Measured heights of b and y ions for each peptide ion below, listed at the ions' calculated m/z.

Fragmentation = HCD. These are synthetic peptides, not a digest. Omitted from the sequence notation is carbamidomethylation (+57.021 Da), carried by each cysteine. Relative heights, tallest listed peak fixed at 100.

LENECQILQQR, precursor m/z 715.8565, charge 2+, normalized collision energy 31
175.119;62 [y1] 243.134;53 [b2] 303.178;42 [y2] 357.177;21 [b3] 431.236;74 [y3]
473.250;8 [y7(2+)] 486.219;18 [b4] 544.320;100 [y4] 594.793;10 [y9(2+)] 774.309;8 [b6]
785.463;49 [y6] 887.393;12 [b7] 945.493;73 [y7] 1000.477;10 [b8] 1074.536;29 [y8]
1188.579;37 [y9]

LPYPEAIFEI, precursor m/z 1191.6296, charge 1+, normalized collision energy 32
211.144;71 [b2] 374.207;32 [b3] 408.213;9 [y3] 521.297;6 [y4] 600.303;22 [b5]
671.340;100 [b6] 784.424;30 [b7] 818.429;46 [y7] 931.492;11 [b8] 981.493;6 [y8]
1060.535;13 [b9]

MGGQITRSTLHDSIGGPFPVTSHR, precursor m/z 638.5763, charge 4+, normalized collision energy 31
175.119;12 [y1] 200.109;1 [y3(2+)] 312.178;3 [y2] 348.693;60 [y6(2+)] 399.210;9 [y3]
462.226;2 [b13(3+)] 500.258;55 [y4] 518.928;3 [b15(3+)] 537.935;12 [b16(3+)] 570.286;4 [b17(3+)]
584.317;3 [y11(2+)] 591.806;4 [b11(2+)] 599.326;26 [y5] 603.308;2 [y17(3+)] 627.833;3 [y12(2+)]
649.320;10 [b12(2+)] 685.347;3 [y13(2+)] 692.836;18 [b13(2+)] 696.379;90 [y6] 744.382;4 [b7]
747.376;2 [b22(3+)] 749.378;9 [b14(2+)] 769.405;2 [y21(3+)] 777.888;12 [b15(2+)] 806.399;100 [b16(2+)]
843.447;8 [y7] 854.925;5 [b17(2+)] 928.460;27 [b18(2+)] 1045.546;4 [b10] 1054.543;3 [y10]

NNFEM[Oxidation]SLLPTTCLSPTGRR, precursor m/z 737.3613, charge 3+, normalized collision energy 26
175.119;4 [y1] 229.093;40 [b2] 337.191;3 [y6(2+)] 376.162;23 [b3] 505.204;7 [b4]
524.272;2 [y9(2+)] 574.796;2 [y10(2+)] 623.322;81 [y11(2+)] 652.240;3 [b5] 679.864;59 [y12(2+)]
736.406;36 [y13(2+)] 739.272;2 [b6] 779.922;73 [y14(2+)] 852.356;1 [b7] 853.440;73 [y15(2+)]
917.961;100 [y16(2+)] 991.495;66 [y17(2+)] 1048.517;2 [y18(2+)] 1245.637;2 [y11]

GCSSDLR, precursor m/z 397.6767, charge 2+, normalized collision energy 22
175.119;2 [y1] 218.059;28 [b2] 288.203;20 [y2] 305.091;2 [b3] 369.166;7 [y6(2+)]
403.230;2 [y3] 490.262;13 [y4] 577.294;100 [y5]

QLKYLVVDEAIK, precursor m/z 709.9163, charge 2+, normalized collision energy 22
147.113;29 [y1] 242.150;37 [b2] 260.197;6 [y2] 331.234;6 [y3] 370.245;7 [b3]
533.308;16 [b4] 575.304;28 [y5] 580.322;23 [b10(2+)] 589.345;72 [y10(2+)] 645.887;19 [y11(2+)]
646.392;26 [b5] 674.372;46 [y6] 745.461;7 [b6] 773.440;51 [y7] 844.529;6 [b7]
886.524;65 [y8] 1049.588;100 [y9] 1159.636;9 [b10] 1177.683;47 [y10]

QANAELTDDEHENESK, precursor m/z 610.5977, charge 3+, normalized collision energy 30
147.113;22 [y1] 200.103;22 [b2] 234.145;49 [y2] 314.146;4 [b3] 363.187;4 [y3]
372.170;12 [y6(2+)] 385.183;6 [b4] 436.691;11 [y7(2+)] 477.230;11 [y4] 494.204;14 [y8(2+)]
514.226;4 [b5] 551.718;33 [y9(2+)] 602.242;89 [y10(2+)] 606.273;17 [y5] 658.784;100 [y11(2+)]
723.305;54 [y12(2+)] 743.332;13 [y6] 758.824;38 [y13(2+)] 815.845;30 [y14(2+)] 851.364;11 [y15(2+)]
872.374;9 [y7] 987.401;10 [y8] 1102.428;17 [y9] 1203.476;17 [y10] 1316.560;6 [y11]

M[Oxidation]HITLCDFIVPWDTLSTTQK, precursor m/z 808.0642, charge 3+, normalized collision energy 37
147.113;14 [y1] 275.171;14 [y2] 285.102;39 [b2] 376.219;18 [y3] 386.678;6 [b6(2+)]
398.186;44 [b3] 444.191;21 [b7(2+)] 477.267;24 [y4] 499.233;33 [b4] 517.725;9 [b8(2+)]
564.299;41 [y5] 588.798;31 [y10(2+)] 612.317;30 [b5] 677.383;16 [y6] 772.348;14 [b6]
778.430;29 [y7] 887.375;100 [b7] 893.457;48 [y8] 1034.443;69 [b8] 1079.537;33 [y9]
1147.527;18 [b9] 1176.589;81 [y10] 1275.658;7 [y11]

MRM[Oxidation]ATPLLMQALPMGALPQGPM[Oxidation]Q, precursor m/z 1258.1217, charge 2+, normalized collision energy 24
288.149;3 [b2] 391.165;11 [y3] 448.186;16 [y4] 607.269;11 [b5] 673.297;100 [y6]
786.381;14 [y7] 914.440;5 [y9] 930.490;6 [b8] 1061.530;5 [b9] 1142.533;67 [y11]
1185.087;12 [b22(2+)] 1189.589;5 [b10] 1255.617;7 [y12] 1260.626;10 [b11] 1373.710;76 [b12]
1454.713;7 [y14] 1585.754;4 [y15] 1729.862;9 [b16] 1842.946;52 [b17] 1908.974;5 [y18]

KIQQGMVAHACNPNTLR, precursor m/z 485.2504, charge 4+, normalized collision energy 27
175.119;11 [y1] 249.655;2 [b4(2+)] 278.166;7 [b5(2+)] 288.203;8 [y2] 300.677;65 [y5(2+)]
370.245;6 [b3] 389.251;29 [y3] 393.221;3 [b7(2+)] 473.232;3 [y8(2+)] 479.236;10 [b13(3+)]
497.269;8 [b9(2+)] 503.294;21 [y4] 532.787;8 [b10(2+)] 555.325;15 [b5] 577.280;4 [y10(2+)]
600.346;14 [y5] 612.802;23 [b11(2+)] 626.814;15 [y11(2+)] 669.824;100 [b12(2+)] 686.365;12 [b6]
856.471;3 [b8]